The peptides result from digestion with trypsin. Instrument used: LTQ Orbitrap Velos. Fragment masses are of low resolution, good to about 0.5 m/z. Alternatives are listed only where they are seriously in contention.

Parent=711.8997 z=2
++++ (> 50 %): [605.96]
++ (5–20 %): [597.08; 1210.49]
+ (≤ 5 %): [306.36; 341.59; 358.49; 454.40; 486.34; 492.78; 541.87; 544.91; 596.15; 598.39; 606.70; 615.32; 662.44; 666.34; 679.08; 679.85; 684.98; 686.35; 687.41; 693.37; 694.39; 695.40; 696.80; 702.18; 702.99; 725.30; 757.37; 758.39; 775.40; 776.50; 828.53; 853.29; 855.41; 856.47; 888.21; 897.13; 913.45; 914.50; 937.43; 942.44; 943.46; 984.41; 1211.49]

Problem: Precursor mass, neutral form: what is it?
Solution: A neutral mass of 1421.785 Da follows from (m/z − 1.00728) × 2.

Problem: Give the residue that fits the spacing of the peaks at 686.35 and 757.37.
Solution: They sit 71.02 apart, and that matches alanine (A) (residue mass 71.04).

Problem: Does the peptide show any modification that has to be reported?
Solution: Modifications to report: none.

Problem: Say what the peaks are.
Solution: 486.34 (y4); 605.96 (y12++); 686.35 (y6); 687.41 (y6 isotope); 702.99 (precursor-H2O++); 757.37 (y7); 758.39 (y7 isotope); 913.45 (y9); 914.50 (y9 isotope); 984.41 (y10); 1210.49 (y12); 1211.49 (y12 isotope)

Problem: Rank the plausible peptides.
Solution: VIPEAGVAAEKPNK
Confidence: very high, 99%

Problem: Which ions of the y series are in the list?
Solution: y4, y6, y7, y9, y10 and y12.